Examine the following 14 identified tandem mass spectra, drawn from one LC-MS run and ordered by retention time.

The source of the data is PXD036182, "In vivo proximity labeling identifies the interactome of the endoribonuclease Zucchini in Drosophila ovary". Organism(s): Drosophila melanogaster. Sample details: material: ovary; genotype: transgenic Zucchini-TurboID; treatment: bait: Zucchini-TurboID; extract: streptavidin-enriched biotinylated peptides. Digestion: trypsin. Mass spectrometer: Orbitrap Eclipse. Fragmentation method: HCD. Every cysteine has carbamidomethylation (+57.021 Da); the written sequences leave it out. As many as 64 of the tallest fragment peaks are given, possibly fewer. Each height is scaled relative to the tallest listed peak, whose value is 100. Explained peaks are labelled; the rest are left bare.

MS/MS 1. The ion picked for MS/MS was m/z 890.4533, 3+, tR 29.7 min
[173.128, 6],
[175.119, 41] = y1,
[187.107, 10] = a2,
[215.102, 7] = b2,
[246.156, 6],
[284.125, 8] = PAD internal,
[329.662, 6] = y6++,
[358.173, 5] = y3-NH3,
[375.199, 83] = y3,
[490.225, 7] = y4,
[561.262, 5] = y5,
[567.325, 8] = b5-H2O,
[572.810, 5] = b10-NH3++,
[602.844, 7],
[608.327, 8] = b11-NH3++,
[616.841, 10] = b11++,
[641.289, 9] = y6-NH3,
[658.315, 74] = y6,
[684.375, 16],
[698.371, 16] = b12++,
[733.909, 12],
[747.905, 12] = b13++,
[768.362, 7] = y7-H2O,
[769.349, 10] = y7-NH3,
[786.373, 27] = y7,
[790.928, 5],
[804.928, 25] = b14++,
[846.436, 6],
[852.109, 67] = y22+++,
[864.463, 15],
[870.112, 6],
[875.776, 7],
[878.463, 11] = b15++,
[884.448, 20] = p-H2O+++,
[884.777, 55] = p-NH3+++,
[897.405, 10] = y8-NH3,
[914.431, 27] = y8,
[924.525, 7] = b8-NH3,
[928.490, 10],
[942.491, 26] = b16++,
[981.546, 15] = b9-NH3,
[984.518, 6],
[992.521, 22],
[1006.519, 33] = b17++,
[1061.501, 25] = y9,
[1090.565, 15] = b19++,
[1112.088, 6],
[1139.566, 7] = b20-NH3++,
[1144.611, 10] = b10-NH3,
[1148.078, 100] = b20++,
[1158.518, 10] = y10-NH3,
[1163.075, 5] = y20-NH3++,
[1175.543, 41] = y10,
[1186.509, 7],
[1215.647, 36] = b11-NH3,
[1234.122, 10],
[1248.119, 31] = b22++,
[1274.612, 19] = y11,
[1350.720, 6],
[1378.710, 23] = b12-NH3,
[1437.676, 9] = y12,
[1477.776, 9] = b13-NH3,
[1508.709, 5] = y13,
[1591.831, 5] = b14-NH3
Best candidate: DVITRRSLGYAYVNFQQPADAER (prob. 0.99)

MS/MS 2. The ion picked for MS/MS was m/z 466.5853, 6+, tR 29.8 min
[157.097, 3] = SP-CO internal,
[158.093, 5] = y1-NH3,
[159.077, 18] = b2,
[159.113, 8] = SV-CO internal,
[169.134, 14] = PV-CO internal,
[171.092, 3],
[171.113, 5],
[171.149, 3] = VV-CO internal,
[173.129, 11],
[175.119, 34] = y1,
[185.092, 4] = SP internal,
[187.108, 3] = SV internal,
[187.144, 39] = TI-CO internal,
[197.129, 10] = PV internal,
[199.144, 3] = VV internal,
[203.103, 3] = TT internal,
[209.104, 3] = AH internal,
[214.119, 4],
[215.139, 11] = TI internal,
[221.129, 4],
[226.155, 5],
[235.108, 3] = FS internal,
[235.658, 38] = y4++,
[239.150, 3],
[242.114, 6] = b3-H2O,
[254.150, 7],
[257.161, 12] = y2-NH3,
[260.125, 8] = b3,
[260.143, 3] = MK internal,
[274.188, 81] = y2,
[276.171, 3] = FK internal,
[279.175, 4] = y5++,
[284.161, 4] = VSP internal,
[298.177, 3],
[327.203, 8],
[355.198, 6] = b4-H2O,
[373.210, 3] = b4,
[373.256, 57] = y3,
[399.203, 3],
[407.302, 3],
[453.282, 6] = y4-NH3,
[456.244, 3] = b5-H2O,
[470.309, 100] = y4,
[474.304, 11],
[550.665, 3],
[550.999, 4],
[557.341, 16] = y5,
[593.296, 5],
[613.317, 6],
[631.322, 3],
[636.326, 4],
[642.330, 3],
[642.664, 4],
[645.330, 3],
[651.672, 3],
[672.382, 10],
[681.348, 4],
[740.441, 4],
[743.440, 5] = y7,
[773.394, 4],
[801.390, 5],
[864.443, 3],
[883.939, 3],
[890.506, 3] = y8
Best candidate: TGTITTFKDAHNMKVMKFSVSPVVR (prob. 0.90)

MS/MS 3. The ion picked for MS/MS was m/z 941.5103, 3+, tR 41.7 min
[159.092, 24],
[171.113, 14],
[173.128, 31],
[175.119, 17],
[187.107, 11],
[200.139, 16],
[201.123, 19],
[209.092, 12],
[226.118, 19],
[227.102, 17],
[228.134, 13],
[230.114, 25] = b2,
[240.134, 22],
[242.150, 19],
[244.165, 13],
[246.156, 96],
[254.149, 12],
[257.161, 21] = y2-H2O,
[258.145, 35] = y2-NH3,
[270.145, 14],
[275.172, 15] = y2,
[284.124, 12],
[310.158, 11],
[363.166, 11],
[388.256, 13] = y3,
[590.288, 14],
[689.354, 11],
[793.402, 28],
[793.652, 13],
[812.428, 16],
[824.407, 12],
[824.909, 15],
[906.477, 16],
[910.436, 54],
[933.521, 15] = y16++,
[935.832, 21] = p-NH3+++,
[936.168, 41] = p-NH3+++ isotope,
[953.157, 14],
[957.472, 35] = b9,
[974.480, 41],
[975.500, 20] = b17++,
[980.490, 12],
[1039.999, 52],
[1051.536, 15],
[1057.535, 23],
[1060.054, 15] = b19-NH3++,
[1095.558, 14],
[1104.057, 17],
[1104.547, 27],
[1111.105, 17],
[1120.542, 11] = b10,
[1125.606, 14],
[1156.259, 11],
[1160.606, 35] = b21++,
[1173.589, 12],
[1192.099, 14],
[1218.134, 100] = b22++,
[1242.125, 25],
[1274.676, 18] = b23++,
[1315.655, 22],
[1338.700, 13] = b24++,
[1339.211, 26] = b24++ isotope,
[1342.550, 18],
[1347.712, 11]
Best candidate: TQGQRIASDYLKGRVFEVSLADLQK (prob. 0.90)

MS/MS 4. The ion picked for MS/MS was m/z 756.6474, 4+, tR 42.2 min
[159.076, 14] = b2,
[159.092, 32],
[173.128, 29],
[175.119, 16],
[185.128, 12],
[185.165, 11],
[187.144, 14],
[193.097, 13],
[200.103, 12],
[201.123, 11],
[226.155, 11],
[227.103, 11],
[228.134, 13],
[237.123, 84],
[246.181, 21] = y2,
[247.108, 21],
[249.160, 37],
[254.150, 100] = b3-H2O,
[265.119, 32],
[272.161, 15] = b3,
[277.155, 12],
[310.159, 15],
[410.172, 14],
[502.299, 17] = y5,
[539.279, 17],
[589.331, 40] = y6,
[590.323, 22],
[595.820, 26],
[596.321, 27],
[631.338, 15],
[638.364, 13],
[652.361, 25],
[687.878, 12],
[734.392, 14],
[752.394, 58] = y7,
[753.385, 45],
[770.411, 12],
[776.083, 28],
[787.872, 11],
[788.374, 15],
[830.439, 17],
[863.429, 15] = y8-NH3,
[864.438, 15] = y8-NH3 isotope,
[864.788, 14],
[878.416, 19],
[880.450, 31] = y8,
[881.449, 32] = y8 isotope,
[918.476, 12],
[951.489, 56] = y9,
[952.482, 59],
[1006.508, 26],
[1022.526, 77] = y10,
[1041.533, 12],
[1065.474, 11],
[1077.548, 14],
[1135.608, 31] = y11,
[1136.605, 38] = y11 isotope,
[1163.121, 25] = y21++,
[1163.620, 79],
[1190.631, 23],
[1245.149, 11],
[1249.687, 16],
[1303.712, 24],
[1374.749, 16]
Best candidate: GTLYTYPENFRAYKALIAAQYSGAQVK (prob. 0.90)

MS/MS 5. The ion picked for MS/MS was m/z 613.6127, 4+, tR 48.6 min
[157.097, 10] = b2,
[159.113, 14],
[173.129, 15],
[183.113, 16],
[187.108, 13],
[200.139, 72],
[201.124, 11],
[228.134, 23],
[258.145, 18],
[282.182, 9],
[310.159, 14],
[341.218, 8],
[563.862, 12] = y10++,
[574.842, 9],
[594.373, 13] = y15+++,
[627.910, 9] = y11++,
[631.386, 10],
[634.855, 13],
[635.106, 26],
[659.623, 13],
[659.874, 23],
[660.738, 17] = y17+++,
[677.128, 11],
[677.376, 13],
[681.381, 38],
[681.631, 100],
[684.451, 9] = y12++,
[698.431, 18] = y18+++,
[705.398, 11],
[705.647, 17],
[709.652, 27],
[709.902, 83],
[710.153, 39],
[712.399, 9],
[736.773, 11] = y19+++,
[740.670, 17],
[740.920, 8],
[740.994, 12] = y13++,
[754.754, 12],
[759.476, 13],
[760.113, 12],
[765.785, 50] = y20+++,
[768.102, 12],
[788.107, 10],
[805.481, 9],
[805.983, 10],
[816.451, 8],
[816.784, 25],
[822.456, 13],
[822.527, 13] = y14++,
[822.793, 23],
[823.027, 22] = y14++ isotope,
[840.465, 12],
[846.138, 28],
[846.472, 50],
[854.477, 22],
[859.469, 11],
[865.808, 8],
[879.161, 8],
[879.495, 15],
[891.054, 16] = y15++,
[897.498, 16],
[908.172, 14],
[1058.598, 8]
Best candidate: GVSDLAQHYLLKAGITAIRRLR (prob. 0.90)

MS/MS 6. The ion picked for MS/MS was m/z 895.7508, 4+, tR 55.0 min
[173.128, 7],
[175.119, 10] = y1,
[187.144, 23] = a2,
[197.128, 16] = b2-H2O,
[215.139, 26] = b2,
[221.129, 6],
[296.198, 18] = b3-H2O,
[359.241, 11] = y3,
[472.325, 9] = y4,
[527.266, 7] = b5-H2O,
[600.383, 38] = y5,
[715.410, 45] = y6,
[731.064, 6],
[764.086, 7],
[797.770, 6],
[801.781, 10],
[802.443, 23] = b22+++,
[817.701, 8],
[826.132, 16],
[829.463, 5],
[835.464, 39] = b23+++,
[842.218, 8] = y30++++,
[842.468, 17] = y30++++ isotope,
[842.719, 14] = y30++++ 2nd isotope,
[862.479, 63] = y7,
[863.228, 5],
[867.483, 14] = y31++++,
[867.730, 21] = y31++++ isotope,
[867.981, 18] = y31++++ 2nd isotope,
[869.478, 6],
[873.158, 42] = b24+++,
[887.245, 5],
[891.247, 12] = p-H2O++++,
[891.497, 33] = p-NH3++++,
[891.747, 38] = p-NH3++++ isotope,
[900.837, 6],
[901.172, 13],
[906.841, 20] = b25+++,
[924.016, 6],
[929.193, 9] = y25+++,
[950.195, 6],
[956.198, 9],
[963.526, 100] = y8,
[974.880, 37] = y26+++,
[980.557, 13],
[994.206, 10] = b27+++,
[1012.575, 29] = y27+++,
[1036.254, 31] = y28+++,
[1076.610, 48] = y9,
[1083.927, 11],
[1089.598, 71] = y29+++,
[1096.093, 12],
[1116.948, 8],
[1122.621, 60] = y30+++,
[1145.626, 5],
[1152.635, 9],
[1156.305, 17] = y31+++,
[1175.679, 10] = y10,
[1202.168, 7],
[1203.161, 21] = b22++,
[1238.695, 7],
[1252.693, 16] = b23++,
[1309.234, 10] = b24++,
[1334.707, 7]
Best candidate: LTVCALHVTQTARERILKAGGEVLTFDQLALR (prob. 0.99)

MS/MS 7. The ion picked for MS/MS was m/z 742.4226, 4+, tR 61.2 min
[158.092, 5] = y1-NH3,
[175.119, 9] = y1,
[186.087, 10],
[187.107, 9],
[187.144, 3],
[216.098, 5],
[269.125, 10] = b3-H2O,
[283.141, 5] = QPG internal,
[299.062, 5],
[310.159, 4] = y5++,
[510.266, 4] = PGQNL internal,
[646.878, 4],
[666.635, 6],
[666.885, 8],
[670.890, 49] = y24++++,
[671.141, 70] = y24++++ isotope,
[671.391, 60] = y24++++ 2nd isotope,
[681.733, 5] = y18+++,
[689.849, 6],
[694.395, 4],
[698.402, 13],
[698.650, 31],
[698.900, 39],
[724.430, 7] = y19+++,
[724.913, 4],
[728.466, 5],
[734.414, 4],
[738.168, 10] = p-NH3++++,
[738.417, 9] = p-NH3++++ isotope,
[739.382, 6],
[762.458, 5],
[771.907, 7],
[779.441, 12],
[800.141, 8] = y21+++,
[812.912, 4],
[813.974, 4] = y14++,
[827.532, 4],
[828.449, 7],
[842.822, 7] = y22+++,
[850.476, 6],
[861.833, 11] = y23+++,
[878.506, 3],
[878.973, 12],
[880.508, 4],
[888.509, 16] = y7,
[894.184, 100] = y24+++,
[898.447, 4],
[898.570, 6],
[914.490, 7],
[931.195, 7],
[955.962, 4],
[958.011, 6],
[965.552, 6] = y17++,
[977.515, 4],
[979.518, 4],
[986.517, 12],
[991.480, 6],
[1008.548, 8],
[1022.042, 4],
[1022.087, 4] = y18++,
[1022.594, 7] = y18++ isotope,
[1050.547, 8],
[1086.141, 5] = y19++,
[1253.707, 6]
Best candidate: ASQPGQNLKLGFVAGVILRERLPAFER (prob. 0.90)

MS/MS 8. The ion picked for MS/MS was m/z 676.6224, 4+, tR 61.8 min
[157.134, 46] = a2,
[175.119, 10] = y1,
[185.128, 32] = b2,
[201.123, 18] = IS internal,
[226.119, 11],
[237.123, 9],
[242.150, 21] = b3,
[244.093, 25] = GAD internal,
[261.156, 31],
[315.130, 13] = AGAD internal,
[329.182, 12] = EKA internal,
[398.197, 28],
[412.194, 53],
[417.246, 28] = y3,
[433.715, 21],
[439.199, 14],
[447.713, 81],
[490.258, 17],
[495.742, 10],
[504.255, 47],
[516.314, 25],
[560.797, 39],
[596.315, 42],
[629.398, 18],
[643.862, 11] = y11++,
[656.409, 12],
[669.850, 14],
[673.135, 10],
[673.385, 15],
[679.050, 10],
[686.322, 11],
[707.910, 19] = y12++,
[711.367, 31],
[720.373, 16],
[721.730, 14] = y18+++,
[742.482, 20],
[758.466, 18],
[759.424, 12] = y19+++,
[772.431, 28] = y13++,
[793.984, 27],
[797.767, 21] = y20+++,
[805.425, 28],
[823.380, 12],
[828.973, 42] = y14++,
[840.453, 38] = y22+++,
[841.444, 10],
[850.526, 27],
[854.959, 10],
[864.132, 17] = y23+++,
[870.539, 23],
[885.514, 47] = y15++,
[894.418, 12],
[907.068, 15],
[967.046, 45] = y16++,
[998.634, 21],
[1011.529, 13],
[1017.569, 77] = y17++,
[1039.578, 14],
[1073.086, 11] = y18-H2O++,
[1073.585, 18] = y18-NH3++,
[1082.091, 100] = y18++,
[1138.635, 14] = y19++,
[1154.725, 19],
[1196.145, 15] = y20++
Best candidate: LAGADIETYLLEKARVISQQSLER (prob. 0.99)
Likely co-fragmented peptide: NGQTREHALLAFTLGVKQLIVGVNK/4 at m/z 677.39, with y2 261.16, y5 516.31, y6 629.40, b6 686.32, y7 742.48, b7 823.38, y8 870.54, b8 894.42, y9 998.63, y11 1154.73

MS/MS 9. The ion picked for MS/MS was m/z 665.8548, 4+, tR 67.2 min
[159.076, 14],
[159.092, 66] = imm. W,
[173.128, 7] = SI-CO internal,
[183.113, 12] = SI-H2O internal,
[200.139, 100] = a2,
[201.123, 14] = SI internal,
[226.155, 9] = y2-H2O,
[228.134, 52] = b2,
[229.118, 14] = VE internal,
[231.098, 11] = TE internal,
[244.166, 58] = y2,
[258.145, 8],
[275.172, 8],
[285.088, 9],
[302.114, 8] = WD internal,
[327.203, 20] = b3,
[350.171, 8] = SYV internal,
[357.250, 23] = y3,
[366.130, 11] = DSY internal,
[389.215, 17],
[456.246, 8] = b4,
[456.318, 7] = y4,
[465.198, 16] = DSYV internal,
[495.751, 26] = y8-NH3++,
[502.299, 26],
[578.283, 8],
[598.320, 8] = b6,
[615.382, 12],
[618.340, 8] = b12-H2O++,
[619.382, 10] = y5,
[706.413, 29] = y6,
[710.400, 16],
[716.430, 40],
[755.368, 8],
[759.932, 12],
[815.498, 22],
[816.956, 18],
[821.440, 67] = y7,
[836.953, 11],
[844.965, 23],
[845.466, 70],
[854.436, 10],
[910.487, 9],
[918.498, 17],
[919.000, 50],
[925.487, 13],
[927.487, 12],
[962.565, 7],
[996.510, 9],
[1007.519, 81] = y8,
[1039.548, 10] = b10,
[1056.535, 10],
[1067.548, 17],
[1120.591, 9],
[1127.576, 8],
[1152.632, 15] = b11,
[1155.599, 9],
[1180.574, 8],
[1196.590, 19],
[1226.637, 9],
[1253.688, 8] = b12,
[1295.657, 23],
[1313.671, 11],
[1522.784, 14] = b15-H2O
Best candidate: NIVEAAAVRDITEASIWDSYVLPK (prob. 0.99)
Likely co-fragmented peptide: SAFGNVNRWFVTILNQK/3 at m/z 665.36, with b2 159.08, y2 275.17, y3 389.22, y4 502.30, y5 615.38, y6 716.43, y7 815.50, y8 962.57

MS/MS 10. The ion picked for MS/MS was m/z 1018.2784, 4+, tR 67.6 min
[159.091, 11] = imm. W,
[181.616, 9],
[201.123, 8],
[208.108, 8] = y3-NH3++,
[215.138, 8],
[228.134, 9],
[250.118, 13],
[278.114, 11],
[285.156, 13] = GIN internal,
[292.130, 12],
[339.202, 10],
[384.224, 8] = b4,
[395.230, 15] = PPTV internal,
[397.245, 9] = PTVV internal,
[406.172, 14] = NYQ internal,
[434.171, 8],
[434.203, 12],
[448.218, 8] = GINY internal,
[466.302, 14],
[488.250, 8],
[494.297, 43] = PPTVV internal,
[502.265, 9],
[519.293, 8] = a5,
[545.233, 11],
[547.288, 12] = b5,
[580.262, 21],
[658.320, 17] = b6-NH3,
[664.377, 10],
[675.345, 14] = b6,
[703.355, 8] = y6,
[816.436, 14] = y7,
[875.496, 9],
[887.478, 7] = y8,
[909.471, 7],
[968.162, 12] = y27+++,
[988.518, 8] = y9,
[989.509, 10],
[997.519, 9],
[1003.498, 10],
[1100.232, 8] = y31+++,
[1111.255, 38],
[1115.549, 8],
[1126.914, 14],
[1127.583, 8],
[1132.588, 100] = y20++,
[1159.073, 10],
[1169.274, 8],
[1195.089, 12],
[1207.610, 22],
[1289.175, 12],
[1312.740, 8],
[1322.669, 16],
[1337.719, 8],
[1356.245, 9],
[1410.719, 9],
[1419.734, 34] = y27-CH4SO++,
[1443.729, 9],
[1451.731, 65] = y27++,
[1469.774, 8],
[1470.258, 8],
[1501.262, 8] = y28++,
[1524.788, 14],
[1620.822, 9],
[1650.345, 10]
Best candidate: VGINYQPPTVVPGGDLAKVQRAVCM[Oxidation]LSNTTAIAEAWAR (prob. 0.90)

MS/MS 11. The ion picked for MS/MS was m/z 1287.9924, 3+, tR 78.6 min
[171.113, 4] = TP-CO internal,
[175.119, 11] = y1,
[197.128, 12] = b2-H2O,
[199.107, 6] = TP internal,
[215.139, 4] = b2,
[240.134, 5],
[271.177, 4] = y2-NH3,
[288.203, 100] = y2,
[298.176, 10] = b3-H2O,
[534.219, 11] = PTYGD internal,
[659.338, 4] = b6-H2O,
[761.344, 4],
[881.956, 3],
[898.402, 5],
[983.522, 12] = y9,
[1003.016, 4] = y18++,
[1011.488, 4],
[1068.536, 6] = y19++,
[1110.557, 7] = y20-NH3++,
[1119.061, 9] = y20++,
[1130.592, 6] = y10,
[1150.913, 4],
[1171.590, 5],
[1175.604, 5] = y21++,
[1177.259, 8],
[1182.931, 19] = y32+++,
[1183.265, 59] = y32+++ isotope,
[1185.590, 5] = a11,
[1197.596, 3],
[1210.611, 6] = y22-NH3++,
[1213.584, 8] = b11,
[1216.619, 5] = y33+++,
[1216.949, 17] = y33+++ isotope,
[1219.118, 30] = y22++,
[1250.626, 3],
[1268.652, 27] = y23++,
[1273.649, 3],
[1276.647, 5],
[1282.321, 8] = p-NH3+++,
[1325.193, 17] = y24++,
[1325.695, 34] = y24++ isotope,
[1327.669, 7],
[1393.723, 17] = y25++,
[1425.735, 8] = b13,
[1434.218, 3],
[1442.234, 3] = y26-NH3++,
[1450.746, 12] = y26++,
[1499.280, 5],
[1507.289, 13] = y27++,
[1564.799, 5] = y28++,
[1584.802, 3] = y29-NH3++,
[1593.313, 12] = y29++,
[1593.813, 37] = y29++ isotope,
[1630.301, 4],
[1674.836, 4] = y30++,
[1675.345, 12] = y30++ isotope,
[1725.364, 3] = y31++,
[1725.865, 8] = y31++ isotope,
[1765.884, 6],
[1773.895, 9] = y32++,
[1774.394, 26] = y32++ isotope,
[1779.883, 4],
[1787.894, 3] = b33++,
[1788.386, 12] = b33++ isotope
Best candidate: LTTPTYGDLNHLVSLTMSGVTTCLRFPGQLNADLR (prob. 0.99)

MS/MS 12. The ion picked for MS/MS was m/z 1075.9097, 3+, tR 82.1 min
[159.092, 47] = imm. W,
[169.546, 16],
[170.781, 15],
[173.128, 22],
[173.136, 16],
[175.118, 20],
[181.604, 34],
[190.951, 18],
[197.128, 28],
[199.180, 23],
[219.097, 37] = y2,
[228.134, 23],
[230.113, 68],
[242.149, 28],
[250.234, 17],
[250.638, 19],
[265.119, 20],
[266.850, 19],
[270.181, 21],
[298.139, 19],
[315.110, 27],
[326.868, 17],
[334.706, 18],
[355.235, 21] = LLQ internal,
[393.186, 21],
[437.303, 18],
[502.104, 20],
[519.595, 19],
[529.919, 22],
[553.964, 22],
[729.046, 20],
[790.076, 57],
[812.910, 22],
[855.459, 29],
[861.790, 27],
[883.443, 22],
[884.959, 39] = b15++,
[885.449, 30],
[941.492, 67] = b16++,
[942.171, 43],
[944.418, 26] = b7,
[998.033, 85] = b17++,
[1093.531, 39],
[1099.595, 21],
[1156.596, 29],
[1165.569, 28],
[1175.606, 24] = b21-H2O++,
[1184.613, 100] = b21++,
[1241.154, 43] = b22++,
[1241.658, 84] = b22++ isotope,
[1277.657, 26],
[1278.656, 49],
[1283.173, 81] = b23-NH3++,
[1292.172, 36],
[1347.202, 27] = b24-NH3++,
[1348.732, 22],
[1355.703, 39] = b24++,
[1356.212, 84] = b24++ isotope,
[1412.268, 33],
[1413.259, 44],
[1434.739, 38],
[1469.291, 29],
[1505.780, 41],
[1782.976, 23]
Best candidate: WTQDQERPKTGSLLQLITTNGITQLIAAE (prob. 0.90)

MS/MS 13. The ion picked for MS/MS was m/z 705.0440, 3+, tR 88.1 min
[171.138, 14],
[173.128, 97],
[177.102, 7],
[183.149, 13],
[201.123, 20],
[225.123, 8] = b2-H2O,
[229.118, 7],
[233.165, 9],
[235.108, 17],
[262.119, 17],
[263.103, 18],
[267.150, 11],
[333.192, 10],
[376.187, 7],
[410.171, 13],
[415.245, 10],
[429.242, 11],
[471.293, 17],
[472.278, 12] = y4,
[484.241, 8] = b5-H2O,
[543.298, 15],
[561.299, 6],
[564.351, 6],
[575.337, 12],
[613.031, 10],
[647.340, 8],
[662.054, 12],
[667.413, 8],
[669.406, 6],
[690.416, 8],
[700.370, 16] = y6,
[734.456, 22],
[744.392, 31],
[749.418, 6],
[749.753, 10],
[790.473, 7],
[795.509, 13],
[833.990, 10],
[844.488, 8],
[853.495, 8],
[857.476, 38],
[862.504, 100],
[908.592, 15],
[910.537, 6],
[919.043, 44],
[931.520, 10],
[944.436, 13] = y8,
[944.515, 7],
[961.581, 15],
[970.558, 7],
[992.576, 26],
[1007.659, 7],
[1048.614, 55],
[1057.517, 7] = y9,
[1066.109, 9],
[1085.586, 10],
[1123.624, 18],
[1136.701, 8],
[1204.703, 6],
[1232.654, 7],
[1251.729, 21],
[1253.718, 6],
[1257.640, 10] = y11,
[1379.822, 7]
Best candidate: [Acetyl]-SLTSAAGIISLLDEPMPDLK (prob. 0.90)
Likely co-fragmented peptide: GFGVSVQGIIIYR/2 at m/z 704.90, with b3 262.12, y4 564.35, y6 734.46, y8 961.58, y9 1048.61, y11 1204.70

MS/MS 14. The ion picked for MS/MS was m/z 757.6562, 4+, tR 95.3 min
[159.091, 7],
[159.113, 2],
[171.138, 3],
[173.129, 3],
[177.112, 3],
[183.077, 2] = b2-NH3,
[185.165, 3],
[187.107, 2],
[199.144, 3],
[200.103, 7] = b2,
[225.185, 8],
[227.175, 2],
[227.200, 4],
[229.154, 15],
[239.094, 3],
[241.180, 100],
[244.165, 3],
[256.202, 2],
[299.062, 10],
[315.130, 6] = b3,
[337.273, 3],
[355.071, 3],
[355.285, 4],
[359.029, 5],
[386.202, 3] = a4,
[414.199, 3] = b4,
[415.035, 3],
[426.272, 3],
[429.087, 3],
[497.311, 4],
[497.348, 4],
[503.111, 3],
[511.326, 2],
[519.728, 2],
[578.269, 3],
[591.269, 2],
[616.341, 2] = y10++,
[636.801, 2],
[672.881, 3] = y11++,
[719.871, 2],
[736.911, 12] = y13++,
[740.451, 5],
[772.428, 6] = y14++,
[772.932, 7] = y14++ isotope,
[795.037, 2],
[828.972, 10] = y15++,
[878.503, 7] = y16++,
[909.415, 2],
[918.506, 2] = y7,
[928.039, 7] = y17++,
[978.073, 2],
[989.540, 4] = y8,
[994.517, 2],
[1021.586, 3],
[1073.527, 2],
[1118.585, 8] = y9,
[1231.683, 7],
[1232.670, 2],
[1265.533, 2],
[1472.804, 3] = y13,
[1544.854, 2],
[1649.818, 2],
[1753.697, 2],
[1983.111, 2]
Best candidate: AQDVAAGDGTTSVVVIAGALLEACEKLLQK (prob. 0.90)